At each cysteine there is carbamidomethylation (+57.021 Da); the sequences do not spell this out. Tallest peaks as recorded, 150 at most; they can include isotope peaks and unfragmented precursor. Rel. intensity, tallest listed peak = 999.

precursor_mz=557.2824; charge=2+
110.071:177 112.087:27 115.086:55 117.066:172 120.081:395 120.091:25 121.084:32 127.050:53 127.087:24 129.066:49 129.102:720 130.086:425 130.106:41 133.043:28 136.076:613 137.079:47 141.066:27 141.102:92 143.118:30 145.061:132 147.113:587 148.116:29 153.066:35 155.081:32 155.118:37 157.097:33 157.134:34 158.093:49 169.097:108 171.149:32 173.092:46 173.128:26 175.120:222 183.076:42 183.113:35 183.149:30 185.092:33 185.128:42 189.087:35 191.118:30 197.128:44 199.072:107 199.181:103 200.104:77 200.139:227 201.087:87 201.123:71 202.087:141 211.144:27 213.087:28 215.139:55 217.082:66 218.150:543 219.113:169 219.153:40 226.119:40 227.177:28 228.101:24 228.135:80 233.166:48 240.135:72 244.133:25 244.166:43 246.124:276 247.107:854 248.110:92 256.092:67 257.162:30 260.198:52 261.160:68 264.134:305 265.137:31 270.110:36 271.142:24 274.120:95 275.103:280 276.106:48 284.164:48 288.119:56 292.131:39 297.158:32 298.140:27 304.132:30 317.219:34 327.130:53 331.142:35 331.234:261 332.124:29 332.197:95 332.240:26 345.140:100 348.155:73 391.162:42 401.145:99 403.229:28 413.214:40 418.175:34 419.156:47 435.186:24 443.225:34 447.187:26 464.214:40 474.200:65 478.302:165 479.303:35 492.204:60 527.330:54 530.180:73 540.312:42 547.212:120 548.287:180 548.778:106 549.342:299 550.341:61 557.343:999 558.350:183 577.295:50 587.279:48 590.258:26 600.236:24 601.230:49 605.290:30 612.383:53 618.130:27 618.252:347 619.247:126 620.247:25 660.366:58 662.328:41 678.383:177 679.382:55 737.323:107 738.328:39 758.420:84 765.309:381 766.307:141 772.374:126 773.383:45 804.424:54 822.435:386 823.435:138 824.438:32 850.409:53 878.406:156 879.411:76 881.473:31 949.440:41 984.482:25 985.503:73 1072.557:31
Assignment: QYGSEAFLAK
Reliability: 0.99
Modified residues: none | Theoretical neutral mass: 1112.5502 Da | Explained intensity: 55% | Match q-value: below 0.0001 | Protein match: T-complex protein 1 subunit theta (CCT8, G1SHZ8) | Organism: Oryctolagus cuniculus
What each peak is:
- y1, 147.113
- y2, 218.150
- y3, 331.234
- y4, 478.302
- y5, 549.342
- y6, 678.383
- y8, 822.435
- y9, 985.503
- b2, 292.131
- y1-H2O, 129.102
- y1-NH3, 130.086
- y2-H2O, 200.139
- y2-NH3, 201.123
- y6-H2O, 660.366
- y8-H2O, 804.424
- b2-H2O, 274.120
- b2-NH3, 275.103
- b3-H2O, 331.142
- b3-NH3, 332.124
- b4-H2O, 418.175
- b4-NH3, 419.156
- b5-H2O, 547.212
- b6-H2O, 618.252
- b8-H2O, 878.406
- b9-H2O, 949.440
- a2, 264.134
- int GS-CO, 117.066
- int GS-H2O, 127.050
- int GS, 145.061
- int LA-CO, 157.134
- int EA-CO, 173.092
- int EA-H2O, 183.076
- int LA, 185.128
- int SE-CO, 189.087
- int AF-CO, 191.118
- int SE-H2O, 199.072
- int EA, 201.087
- int SE, 217.082
- int AF, 219.113
- int FL-CO, 233.166
- int FL, 261.160
- int SEA-H2O, 270.110
- int SEA, 288.119
- int AFL, 332.197
- int GSEA, 345.140
- int EAF, 348.155
- int SEAF, 435.186
- immonium F, 120.081
- immonium Y, 136.076
- immonium F+i, 121.084
- y1-H2O+i, 130.106
- immonium Y+i, 137.079
- y1+i, 148.116
- y2+i, 219.153
- a2+i, 265.137
- b2-NH3+i, 276.106
- y3+i, 332.240
- y4+i, 479.303
- y5+i, 550.341
- y6+i, 679.382
- y8+i, 823.435
- y8+2i, 824.438
- b8-H2O+i, 879.411

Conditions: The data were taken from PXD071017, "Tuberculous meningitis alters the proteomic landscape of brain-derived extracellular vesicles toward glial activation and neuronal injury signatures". This one is from Oryctolagus cuniculus. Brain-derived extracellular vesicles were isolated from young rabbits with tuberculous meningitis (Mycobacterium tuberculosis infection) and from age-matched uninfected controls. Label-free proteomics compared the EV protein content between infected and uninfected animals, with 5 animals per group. The peptides come from proteins digested with trypsin. MS used: Orbitrap Exploris 240.